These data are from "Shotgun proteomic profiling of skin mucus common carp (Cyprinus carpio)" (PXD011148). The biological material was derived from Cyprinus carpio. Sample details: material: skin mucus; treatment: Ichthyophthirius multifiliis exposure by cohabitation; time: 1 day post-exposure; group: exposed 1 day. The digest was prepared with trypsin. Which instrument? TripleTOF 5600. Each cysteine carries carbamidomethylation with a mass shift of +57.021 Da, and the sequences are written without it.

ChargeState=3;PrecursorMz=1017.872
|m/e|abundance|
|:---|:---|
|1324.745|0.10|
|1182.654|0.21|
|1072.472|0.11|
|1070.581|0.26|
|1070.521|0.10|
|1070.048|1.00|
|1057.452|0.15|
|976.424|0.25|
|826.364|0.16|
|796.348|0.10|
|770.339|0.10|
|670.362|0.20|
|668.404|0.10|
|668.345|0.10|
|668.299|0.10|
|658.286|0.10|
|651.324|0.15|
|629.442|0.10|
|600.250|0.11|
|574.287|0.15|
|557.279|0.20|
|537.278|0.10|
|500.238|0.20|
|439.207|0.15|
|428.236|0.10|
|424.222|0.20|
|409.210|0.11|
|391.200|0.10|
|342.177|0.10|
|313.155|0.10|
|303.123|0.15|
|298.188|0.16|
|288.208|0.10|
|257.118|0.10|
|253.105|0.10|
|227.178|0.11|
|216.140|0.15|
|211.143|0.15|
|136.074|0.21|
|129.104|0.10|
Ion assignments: {"y(5)": 629.44, "y(10)": 1182.65, "y(19)^2+": 1070.05, "y(24)^2+": 1324.75, "b(6)": 574.29, "y(1)-18": 129.10, "b(7)-17": 670.36, "imm Y": 136.07}
Suggested sequence: NSTTGLLLLPVTENSSEISTYSDKQIIK
Match confidence: 60%
Lower-ranked matches: -
Neutral mass: 3050.594 Da